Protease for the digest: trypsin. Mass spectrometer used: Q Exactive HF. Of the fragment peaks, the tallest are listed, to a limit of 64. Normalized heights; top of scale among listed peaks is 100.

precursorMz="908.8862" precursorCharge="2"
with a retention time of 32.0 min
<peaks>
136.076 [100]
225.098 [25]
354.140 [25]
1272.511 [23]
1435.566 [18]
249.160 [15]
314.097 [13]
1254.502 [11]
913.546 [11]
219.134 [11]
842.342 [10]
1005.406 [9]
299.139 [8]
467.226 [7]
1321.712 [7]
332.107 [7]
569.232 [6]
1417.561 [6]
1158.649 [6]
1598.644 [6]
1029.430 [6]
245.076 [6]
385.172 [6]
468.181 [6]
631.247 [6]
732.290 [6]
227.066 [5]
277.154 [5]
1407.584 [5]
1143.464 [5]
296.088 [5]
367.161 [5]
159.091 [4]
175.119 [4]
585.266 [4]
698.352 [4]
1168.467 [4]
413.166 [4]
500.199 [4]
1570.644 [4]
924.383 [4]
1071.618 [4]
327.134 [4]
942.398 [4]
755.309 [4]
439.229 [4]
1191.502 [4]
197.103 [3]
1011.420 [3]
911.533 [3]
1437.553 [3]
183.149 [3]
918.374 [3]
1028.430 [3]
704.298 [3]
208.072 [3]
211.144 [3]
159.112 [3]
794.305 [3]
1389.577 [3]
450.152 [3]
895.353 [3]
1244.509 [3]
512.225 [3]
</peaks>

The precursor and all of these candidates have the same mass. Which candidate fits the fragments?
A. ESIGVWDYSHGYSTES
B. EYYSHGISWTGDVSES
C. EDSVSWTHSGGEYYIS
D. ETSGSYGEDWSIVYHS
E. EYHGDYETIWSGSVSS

C

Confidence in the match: confident
Marked peaks: {"imm Y": 136.076, "imm W": 159.091, "int HS-28": 197.103, "y2": 219.134, "int HS": 225.098, "b2-18": 227.066, "b2": 245.076, "int YI-28": 249.160, "int YI": 277.154, "int YY-28": 299.139, "b3-18": 314.097, "int YY": 327.134, "b3": 332.107, "b4-18": 413.166, "b5-18": 500.199, "int SWTH": 512.225, "b6": 704.298, "b8-18": 924.383, "b8": 942.398, "b9-18": 1011.420, "b9": 1029.430, "b11": 1143.464, "a12": 1244.509, "b12-18": 1254.502, "b12": 1272.511, "a13": 1407.584, "b13-18": 1417.561, "b13": 1435.566, "a14": 1570.644, "b14": 1598.644}